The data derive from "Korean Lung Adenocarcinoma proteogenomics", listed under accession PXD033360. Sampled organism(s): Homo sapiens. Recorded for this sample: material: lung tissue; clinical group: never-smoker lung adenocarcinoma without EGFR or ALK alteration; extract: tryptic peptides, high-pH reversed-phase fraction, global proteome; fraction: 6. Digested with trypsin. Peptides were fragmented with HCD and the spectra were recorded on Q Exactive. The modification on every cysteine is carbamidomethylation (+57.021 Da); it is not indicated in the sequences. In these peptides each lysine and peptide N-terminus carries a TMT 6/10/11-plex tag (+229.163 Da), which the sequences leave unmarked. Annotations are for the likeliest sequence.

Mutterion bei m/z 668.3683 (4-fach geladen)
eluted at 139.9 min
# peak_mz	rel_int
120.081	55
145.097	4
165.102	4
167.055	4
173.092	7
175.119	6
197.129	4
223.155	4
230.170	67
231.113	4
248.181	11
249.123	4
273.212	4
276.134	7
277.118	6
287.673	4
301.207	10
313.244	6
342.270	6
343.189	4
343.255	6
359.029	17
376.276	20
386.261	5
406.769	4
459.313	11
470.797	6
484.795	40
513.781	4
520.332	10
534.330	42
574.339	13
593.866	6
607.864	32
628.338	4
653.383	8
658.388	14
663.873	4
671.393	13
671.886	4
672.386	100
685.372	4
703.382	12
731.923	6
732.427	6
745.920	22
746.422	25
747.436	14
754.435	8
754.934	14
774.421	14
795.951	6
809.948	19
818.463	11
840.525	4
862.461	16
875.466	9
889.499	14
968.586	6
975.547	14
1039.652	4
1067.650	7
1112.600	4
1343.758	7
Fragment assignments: b9²⁺ 672.386 | whole tag 230.170 | imm(F) 120.081 | b7²⁺ 534.330 | b6²⁺ 484.795 | b8²⁺ 607.864 | b10²⁺ M+1 746.422 | b10²⁺ 745.920 | y1 376.276 | b11²⁺ 809.948 | y5-CH4SO 774.421 | y3-CH4SO 574.339 | y4-CH4SO 703.382 | y2-CH4SO 459.313 | y6-CH4SO 875.466 | int(FQ) 276.134 | int(TA) 173.092 | b9 1343.758 | b7 1067.650 | int(FE) 277.118 | b1 343.255 | b6 968.586 | a7 1039.652 | int(FE-CO) 249.123 | int(TA-CO) 145.097 | b5 840.525
Putative IDs:
- IRQNVQVFEFQLTAEDM(ox)K [0.90]
Molecular formula: C113[13C]8H194N28[15N]2O35S | Precursor error: +7.0 ppm | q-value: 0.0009 | Residues whose order the peaks leave open: R2-V5, L12-M17